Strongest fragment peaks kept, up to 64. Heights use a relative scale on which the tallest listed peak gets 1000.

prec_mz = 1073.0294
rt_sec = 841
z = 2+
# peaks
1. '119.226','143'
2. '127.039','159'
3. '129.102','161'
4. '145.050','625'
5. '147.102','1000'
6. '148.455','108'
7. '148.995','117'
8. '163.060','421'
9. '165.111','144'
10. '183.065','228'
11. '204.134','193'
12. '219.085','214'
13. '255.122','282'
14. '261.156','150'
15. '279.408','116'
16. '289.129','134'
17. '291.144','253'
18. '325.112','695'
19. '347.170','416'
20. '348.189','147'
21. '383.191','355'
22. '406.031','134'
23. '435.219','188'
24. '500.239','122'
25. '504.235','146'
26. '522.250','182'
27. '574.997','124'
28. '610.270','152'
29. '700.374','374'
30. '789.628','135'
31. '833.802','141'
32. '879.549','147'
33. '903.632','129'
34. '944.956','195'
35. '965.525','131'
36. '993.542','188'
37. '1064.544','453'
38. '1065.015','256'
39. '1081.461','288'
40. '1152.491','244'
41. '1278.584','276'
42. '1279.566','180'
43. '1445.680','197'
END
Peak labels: y1-H2O (129.102), y2 (204.134), y3 (261.156), y4 (348.189), y5 (435.219), y6-H2O (504.235), y6 (522.250), b8 (700.374), b11 (993.542), y12 (1081.461), y13 (1152.491), y16 (1445.680)
Potential peptides:
1. AVSASAGRPPVAPSSSNSSSSGGK: very likely
Modifications: none; Chemical formula: C86H145N29O35; Theoretical neutral mass: 2144.0458 Da; Bond coverage: 8 of 23; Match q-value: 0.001; Source protein: Ion transport domain-containing protein (CHLRE_09g397142v5, A0A2K3DEN8); Taxon: Chlamydomonas reinhardtii; Measured neutral mass: 2144.044 Da; Stretches of unproven order: A1-R8, P9-V11, P13-S18, G23-K24

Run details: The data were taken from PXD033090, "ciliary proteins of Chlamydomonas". The sample was obtained from Chlamydomonas reinhardtii. Sample conditions: strain: 21gr (CC-1690, mt+); genotype: wild type; material: cilia. Cleavage enzyme: trypsin. Measured on Q Exactive HF (HCD).